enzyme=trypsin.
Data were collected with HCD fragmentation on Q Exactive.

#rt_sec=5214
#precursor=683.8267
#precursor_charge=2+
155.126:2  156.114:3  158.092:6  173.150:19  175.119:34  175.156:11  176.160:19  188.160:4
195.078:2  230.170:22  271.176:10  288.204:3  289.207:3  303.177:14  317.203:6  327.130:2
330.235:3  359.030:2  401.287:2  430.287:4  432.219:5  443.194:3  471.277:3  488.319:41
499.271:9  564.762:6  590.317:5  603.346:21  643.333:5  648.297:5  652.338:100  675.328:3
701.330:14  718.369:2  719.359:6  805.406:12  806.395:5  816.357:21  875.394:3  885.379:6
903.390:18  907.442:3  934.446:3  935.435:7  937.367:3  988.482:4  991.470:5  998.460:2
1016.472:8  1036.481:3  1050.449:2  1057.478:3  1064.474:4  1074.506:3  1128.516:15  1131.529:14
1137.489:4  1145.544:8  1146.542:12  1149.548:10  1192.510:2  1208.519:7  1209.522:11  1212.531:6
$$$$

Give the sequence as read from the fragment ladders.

Given a precursor m/z of 683.8267 and a charge of 2+, the neutral mass equals 1365.639 Da.

For the y series, read from the C-terminus and start from water plus a proton (19.018):
y1 175.119: +156.101 = R
y2 303.177: +128.058 = Q
y3 432.219: +129.042 = E
y5 648.297: +216.078 = a gap that could be D + T, or E + S
y7 937.367: +289.070 = a gap that could be C(+57.02) + E
y8 1050.449: +113.082 = L/I
The whole peptide (MH+) lies 316.20 above the last y ion, matching S with the terminal +229.16

The b ladder begins at 1.007 (a proton) and is read from the N-terminus:
b1 317.203: +316.196 = S with the terminal +229.16
b2 430.287: +113.084 = L/I
b3 590.317: +160.030 = C(+57.02)
b4 719.359: +129.042 = E
b5 806.395: +87.036 = S
b6 935.435: +129.040 = E
b7 1064.474: +129.039 = E
Last b -> MH+ - H2O (whole peptide): 284.16 = a gap that could be Q + R

matched_peptide = (tmt)-SLC(cam)ESEEQR; calculated_mass = 1365.640 Da. The ladders do not distinguish L from I.

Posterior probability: 0.99
Peak labels: {"158.092": "y1-NH3+", "175.119": "y1+", "230.170": "cleaved tag", "289.207": "a1+", "303.177": "y2+", "317.203": "b1+", "430.287": "b2+", "432.219": "y3+", "590.317": "b3+", "648.297": "y5+", "719.359": "b4+", "806.395": "b5+", "907.442": "a6+", "935.435": "b6+", "937.367": "y7+", "1036.481": "a7+", "1050.449": "y8+", "1064.474": "b7+"}